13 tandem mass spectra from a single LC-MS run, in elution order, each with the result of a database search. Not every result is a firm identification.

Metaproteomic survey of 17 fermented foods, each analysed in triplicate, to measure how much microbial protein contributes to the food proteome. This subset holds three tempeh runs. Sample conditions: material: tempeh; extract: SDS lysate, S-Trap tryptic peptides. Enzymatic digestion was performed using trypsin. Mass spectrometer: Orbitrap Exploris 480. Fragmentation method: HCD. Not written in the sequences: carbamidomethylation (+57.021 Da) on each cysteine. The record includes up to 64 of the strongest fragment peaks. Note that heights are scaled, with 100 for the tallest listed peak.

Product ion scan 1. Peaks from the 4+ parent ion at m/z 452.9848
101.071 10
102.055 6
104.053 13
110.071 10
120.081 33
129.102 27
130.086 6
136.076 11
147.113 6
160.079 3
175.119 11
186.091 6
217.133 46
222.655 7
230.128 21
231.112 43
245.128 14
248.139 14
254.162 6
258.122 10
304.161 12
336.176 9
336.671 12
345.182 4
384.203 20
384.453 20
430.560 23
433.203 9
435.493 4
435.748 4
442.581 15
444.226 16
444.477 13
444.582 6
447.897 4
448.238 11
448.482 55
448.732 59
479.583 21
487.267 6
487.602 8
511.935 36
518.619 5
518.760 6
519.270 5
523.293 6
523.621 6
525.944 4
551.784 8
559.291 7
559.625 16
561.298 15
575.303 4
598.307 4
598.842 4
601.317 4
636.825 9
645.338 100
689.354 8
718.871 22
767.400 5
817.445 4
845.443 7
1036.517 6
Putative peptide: QFPFPRP(+15.99)PHQKEER (30%); else QFPFPRPP(+15.99)HQKEER (30%); else QFPFPRPPH(+15.99)QKEER (15%); else something else (25%)
These differ only in where the modification sits.
Measured neutral mass: 1807.910 Da
Assigned peaks (best match):
y10++ 645.338
precursor-NH3++++ 448.732
precursor-H2O++++ 448.482
internal FP-CO 217.133
y12+++ 511.935
Imm-F 120.081
y10+++ 430.560
y11++ 718.871
y11+++ 479.583
y12++++ 384.203
y12++++ iso1 384.453
y4+ 561.298
internal FP 245.128
a2+ 248.139
y5-NH3++ 336.671
y2+ 304.161
y1+ 175.119
a1+ 101.071
Imm-H 110.071
b2-H2O+ 258.122
y3+ 433.203
y5-H2O++ 336.176
y10-NH3++ 636.825
b9-H2O++ 551.784
y5+ 689.354
y8+ 1036.517
Imm-E 102.055
internal PR 254.162
y8++ 518.760
y12++ 767.400
y5++ 345.182
internal PRP(+15.99)PH 601.317

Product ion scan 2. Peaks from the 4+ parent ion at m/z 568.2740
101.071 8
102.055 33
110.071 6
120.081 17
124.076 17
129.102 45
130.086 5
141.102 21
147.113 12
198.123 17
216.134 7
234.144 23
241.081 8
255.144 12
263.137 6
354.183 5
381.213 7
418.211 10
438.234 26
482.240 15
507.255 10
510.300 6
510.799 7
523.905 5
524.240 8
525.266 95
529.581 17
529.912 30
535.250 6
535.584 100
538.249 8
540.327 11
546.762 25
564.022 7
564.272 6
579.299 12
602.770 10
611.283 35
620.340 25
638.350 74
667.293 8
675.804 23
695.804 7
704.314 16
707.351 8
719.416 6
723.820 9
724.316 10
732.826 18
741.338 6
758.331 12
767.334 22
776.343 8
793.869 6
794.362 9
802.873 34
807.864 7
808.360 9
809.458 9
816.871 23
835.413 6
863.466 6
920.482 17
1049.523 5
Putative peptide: no reliable match
Measured neutral mass: 2269.067 Da

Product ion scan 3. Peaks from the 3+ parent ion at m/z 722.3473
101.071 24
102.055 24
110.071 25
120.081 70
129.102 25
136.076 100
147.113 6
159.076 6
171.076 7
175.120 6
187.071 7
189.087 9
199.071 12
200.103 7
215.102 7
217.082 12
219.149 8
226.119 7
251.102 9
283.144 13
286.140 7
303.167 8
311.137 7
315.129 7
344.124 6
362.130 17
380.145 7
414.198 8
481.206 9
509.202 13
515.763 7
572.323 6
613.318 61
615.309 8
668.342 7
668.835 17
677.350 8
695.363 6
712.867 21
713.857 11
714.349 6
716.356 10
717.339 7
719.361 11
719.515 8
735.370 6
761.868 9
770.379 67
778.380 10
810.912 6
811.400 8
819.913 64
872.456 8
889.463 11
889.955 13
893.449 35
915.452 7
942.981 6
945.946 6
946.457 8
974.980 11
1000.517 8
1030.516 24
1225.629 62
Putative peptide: ESYFVDAQPQQKEEGS(-18.01)KGR (40%); else ESYFVDAQPQQKEE(-18.01)GSKGR (25%); else ESYFVDAQPQQKE(-18.01)EGSKGR (25%)
These differ only in where the modification sits.
Measured neutral mass: 2164.020 Da
Assigned peaks (best match):
Imm-Y 136.076
Imm-F 120.081
y14++ 770.379
y15++ 819.913
y11+ 1225.629
y11++ 613.318
y16++ 893.449
a1+ 102.055
Imm-Q 101.071
y13++ 712.867
y12-NH3++ 668.835
b3-H2O+ 362.130
b4-H2O+ 509.202
internal YF-CO 283.144
b2+ 217.082
b2-H2O+ 199.071
y17++ 974.980
internal SY 251.102
a2+ 189.087
y14-NH3++ 761.868
y8+ 872.456
internal VDAQ 414.198
y12++ 677.350
y15-NH3++ 811.400
y9+ 1000.517
internal AQ 200.103
internal VD 215.102
internal DA 187.071
internal QP 226.119
internal VDA 286.140
b3+ 380.145
internal YF 311.137
internal DAQ 315.129
y12-H2O++ 668.342
internal DA-CO 159.076
y15-H2O++ 810.912
y1+ 175.120

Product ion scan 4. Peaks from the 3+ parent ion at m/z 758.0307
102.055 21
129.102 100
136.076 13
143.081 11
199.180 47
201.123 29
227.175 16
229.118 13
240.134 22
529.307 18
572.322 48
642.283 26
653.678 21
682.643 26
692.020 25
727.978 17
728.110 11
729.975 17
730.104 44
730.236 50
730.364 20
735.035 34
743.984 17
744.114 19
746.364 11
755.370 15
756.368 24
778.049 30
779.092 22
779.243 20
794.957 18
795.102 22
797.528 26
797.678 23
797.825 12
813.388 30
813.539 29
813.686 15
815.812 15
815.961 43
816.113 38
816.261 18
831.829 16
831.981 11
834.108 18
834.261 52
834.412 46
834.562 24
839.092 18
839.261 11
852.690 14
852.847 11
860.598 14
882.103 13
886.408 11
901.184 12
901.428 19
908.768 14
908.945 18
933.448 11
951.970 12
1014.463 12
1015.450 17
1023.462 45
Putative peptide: LLPEKGTPEYEEMIN(+0.98)NHEK (45%); else LLPEKGTPEYEEMINN(+0.98)HEK (40%); else something else (15%)
These differ only in where the modification sits.
Measured neutral mass: 2271.070 Da
Assigned peaks (best match):
y1-H2O+ 129.102
a2+ 199.180
y17++ 1023.462
y5+ 642.283
y17+++ 682.643
Imm-E 102.055
y8+ 1015.450
b2+ 227.175
y6+ 755.370
Imm-Y 136.076
y17-H2O++ 1014.463
y7+ 886.408

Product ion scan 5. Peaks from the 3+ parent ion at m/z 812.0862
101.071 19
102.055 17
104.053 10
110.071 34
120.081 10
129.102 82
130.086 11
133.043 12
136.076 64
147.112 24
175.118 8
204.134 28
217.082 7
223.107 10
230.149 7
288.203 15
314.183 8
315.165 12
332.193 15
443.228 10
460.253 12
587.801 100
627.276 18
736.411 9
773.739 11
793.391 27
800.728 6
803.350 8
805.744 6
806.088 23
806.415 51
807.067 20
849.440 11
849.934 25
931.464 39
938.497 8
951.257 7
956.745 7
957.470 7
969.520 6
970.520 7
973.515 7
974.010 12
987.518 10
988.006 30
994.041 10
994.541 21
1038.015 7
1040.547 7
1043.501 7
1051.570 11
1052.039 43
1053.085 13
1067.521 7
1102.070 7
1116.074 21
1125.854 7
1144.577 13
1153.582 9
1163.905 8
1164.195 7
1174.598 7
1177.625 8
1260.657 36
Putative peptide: NALRRPSYTN(+0.98)GPQEIYIQQGK (80%); else N(+0.98)ALRRPSYTNGPQEIYIQQGK (5%)
These differ only in where the modification sits.
Measured neutral mass: 2433.237 Da
Assigned peaks (best match):
b10++ 587.801
y1-H2O+ 129.102
Imm-Y 136.076
precursor-NH3+++ 806.415
b18++ 1052.039
b16++ 931.464
y11+ 1260.657
b17++ 988.006
y2+ 204.134
b14++ 793.391
b15++ 849.934
y1+ 147.112
precursor-H2O+++ 806.088
b19++ 1116.074
Imm-Q 101.071
Imm-E 102.055
y3+ 332.193
b20++ 1144.577
y3-NH3+ 315.165
y4+ 460.253
y1-NH3+ 130.086
y4-NH3+ 443.228
y3-H2O+ 314.183
internal TN(+0.98) 217.082
b10+ 1174.598

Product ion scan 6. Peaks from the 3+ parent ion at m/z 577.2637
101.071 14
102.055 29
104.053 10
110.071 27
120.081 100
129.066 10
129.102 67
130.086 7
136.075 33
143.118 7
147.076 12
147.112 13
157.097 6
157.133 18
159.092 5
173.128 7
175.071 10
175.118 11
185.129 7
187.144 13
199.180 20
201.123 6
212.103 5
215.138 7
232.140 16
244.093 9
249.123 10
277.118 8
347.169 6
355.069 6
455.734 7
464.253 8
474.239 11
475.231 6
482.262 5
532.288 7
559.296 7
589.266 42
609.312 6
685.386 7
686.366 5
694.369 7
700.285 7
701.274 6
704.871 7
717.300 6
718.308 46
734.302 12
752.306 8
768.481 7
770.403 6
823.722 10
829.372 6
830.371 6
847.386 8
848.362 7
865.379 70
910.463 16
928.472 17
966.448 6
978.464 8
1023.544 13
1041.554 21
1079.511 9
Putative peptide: SSNSFQTLFENQN(+0.98)GR (95%)
Measured neutral mass: 1728.769 Da
Assigned peaks:
Imm-F 120.081
y7+ 865.379
y6+ 718.308
y5+ 589.266
Imm-E 102.055
y2+ 232.140
Imm-Q 101.071
internal TL-CO 187.144
b7-H2O+ 734.302
a2+ 147.076
y1+ 175.118
b2+ 175.071
internal FE-CO 249.123
internal EN 244.093
y9+ 1079.511
y8+ 978.464
b8-H2O+ 847.386
internal FE 277.118
internal TL 215.138
y3+ 347.169
y4+ 475.231

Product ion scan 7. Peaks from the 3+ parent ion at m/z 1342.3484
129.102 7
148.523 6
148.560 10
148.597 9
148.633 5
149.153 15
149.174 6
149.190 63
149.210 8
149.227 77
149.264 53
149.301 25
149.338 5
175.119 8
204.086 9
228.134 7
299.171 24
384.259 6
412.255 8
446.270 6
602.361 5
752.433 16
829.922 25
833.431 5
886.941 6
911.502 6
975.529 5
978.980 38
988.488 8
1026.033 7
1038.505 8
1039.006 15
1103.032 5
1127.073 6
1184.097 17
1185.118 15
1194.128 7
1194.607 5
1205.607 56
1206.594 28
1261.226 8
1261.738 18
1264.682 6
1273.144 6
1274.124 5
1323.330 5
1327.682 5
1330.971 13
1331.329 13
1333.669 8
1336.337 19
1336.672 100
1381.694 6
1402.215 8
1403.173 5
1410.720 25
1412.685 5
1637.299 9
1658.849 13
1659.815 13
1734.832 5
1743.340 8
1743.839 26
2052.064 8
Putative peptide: LNALKPDNRIESEGGLIETW(+15.99)NPNNKPFQCAGVALSR (40%); else something else (60%)
Measured neutral mass: 4024.023 Da
Assigned peaks:
precursor-NH3+++ 1336.672
y11+ 1205.607
y17-H2O++ 978.980
y31++ iso1 1743.839
b25++ 1410.720
y15++ 829.922
b3+ 299.171
precursor-H2O+++ 1336.337
b21++ 1184.097
b7+ 752.433
y18++ iso1 1039.006
y15+ 1658.849
y29++ 1637.299
b4+ 412.255
y18++ 1038.505
b25-NH3++ 1402.215
y31++ 1743.340
y1+ 175.119
b19++ 1026.033
b2+ 228.134
b20++ 1127.073
y23++ 1273.144
a4+ 384.259
b11+ 1264.682
y4+ 446.270
y16++ 886.941
y19++ 1103.032
y6+ 602.361
y31-NH3++ 1734.832
b18++ 975.529
y8+ 833.431

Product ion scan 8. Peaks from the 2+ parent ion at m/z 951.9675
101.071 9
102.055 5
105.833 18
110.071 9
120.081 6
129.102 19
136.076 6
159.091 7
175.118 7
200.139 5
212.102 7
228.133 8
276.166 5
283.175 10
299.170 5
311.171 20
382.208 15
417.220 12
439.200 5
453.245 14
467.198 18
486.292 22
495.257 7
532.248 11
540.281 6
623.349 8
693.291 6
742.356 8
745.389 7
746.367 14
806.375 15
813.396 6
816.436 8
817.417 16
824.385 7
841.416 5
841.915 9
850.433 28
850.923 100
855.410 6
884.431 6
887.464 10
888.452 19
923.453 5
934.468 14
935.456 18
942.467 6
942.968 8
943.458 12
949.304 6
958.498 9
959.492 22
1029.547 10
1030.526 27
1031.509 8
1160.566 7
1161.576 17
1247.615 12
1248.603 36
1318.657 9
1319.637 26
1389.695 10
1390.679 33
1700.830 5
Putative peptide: TTPGGVAASMAAAATLN(+0.98)QNR (95%)
Measured neutral mass: 1901.920 Da
Assigned peaks:
y18++ 850.923
y12+ 1248.603
y14+ 1390.679
y10+ 1030.526
y13+ 1319.637
y9+ 959.492
internal PGGV 311.171
y8+ 888.452
y11+ 1161.576
y7+ 817.417
internal PGGVA 382.208
internal PGGVAA 453.245
y3+ 417.220
precursor-NH3++ 943.458
y4+ 532.248
y18-H2O++ 841.915
Imm-Q 101.071
precursor-H2O++ 942.968
internal GVA 228.133
internal PGG 212.102
y1+ 175.118
b6-H2O+ 495.257
b10-H2O+ 855.410
y9-NH3+ 942.467
internal GVAA 299.170
y18+ 1700.830

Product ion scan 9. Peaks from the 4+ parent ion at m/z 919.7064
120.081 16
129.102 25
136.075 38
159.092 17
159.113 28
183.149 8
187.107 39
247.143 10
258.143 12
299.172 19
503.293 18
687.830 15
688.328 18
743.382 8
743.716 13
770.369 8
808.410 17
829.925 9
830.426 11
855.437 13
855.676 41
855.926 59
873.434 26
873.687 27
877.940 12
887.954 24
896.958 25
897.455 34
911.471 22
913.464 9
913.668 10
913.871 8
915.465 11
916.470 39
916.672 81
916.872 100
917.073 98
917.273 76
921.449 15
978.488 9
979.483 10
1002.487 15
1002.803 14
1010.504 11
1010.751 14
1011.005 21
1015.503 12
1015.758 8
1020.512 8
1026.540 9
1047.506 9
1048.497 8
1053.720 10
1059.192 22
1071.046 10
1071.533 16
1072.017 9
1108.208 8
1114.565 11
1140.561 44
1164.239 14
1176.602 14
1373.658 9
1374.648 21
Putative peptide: SVAPFGLCFNSNKINAYPSVDLVMDKPN(-17.03)GPVWR (35%); else something else (65%)
Measured neutral mass: 3674.796 Da
Assigned peaks:
b2+ 187.107
Imm-Y 136.075
y16++ iso1 897.455
a2+ 159.113
y16++ 896.958
y16-H2O++ 887.954
Imm-W 159.092
y7+ 808.410
Imm-F 120.081
b3+ 258.143
b9+ 979.483
y17++ 978.488

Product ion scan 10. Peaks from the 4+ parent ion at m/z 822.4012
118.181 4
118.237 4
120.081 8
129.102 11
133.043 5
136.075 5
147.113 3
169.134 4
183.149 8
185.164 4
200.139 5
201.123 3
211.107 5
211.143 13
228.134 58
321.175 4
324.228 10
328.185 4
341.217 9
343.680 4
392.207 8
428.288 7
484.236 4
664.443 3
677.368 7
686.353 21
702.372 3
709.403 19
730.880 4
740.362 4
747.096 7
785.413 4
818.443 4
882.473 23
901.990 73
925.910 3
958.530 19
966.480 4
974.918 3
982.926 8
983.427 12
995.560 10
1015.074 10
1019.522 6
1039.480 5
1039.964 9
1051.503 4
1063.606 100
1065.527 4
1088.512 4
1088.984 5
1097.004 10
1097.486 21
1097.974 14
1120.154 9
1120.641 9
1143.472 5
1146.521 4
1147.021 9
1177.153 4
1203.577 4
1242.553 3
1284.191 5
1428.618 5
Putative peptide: TPLM(+15.99)QVPVLVDLNGN(+0.98)HLWVNCEQQYSSK (45%); else TP(+15.99)LMQVPVLVDLNGN(+0.98)HLWVNCEQQYSSK (30%); else TPLM(+15.99)QVPVLVDLN(+0.98)GNHLWVNCEQQYSSK (20%)
These differ only in where the modification sits.
Measured neutral mass: 3285.576 Da
Assigned peaks (best match):
b8+ 882.473
b6+ 686.353
y16++ iso1 983.427
y1-H2O+ 129.102
b9+ 995.560
y19++ iso1 1147.021
y16++ 982.926
Imm-Y 136.075
Imm-C(cam) 133.043
y17++ 1039.480
y9+ 1143.472
y11+ 1428.618
y19++ 1146.521
y3+ 321.175
y4+ 484.236
y6+ 740.362
y1+ 147.113
y15++ 925.910
y10+ 1242.553

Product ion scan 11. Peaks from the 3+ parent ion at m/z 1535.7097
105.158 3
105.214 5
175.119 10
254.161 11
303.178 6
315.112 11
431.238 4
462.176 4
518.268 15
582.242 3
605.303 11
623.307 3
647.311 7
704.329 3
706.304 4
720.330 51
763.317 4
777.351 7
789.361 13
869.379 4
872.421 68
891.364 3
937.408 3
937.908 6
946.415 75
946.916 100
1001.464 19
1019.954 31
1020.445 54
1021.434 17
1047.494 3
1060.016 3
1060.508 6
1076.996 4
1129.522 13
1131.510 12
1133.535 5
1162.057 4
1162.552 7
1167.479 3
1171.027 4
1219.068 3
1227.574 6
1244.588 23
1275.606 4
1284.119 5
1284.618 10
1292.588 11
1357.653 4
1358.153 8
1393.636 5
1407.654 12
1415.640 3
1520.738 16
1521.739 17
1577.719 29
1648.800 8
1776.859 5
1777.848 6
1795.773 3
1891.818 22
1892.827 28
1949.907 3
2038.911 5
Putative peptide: RPSYTN(+0.98)GPQEIYIQQGN(+0.98)GIFGMIFPGCPSTYQEPQESQQR (95%)
Measured neutral mass: 4604.107 Da
Assigned peaks:
y16++ iso1 946.916
y16++ 946.415
y7+ 872.421
b6+ 720.330
y17++ 1019.954
y13+ 1577.719
y16+ iso1 1892.827
b11+ 1244.588
y16+ 1891.818
y8+ 1001.464
b13+ iso1 1521.739
b13+ 1520.738
y4+ 518.268
y13++ 789.361
y9+ 1129.522
b10+ 1131.510
b12+ 1407.654
internal PGC 315.112
b2+ 254.161
b5+ 605.303
y10+ 1292.588
y1+ 175.119
b23++ iso1 1284.618
b24++ iso1 1358.153
b14+ 1648.800
b21++ iso1 1162.552
b7+ 777.351
y5+ 647.311
b22++ 1227.574
y2+ 303.178
b15+ iso1 1777.848
y16-NH3++ 937.908
y11+ 1393.636
b23++ 1284.119
b20++ 1133.535
b15+ 1776.859
y17+ 2038.911
b23-NH3++ 1275.606
y3+ 431.238
y14++ 869.379
b24++ 1357.653
b21++ 1162.057
internal PSTYQE 706.304
b19++ 1060.016
b12++ 704.329
y16-H2O++ 937.408
b22-NH3++ 1219.068

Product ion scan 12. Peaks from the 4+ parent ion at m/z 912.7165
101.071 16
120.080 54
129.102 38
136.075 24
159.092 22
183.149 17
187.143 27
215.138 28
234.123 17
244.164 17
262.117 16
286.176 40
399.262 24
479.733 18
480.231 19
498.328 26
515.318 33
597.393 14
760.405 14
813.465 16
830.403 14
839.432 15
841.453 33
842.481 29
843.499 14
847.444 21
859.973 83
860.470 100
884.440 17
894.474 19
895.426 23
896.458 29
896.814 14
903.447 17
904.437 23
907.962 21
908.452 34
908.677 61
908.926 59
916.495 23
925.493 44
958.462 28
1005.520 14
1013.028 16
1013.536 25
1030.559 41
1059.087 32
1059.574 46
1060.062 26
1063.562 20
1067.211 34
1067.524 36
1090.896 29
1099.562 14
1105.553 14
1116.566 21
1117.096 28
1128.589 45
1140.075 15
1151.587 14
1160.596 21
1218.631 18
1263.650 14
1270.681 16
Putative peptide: TLALVVEDIDGSDSDGPIMPWTHWVVANIPATVK isolated at M+1 (90%)
Measured neutral mass: 3646.837 Da (M+1 peak)
Assigned peaks:
y15++ iso1 860.470
y15++ 859.973
y16++ 925.493
y18++ 1030.559
b3+ 286.176
y1-H2O+ 129.102
y5+ 515.318
b8+ 841.453
y19++ 1059.087
b2+ 215.138
a2+ 187.143
b5+ 498.328
b4+ 399.262
y16-H2O++ 916.495
Imm-W 159.092
precursor-H2O++++ 907.962
y20++ 1116.566
a8+ 813.465
y21-NH3++ 1151.587
b6+ 597.393

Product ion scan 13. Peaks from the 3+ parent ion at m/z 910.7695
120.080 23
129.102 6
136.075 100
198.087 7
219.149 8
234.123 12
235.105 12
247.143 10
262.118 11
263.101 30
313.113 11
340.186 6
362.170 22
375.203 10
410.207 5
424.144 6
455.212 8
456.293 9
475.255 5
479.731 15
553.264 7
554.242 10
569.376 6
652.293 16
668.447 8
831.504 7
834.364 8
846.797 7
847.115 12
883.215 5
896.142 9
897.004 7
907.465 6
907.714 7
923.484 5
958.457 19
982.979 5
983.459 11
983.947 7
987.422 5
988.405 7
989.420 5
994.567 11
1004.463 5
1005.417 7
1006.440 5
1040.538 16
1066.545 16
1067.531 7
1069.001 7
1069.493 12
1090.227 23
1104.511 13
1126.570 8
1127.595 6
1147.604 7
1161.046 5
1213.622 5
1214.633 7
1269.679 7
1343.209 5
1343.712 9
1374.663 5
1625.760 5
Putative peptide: VFYLAGNPDIEHPETMQ(+0.98)QQQQQK (10%); else VFYLAGNPDIEHPETMQQ(+0.98)QQQQK (10%); else VFYLAGNPDIEHPETMQQQ(+0.98)QQQK (5%); else VFYLAGNPDIEHPETMQQQQQQ(+0.98)K (5%); else something else (70%)
These differ only in where the modification sits.
Measured neutral mass: 2729.287 Da
Assigned peaks (best match):
Imm-Y 136.075
Imm-F 120.080
y19++ 1104.511
y18++ iso1 1069.493
y16++ 983.459
b2+ 247.143
a2+ 219.149
internal PDIE 455.212
y18++ 1069.001
y1-H2O+ 129.102
y20++ 1161.046
b3+ 410.207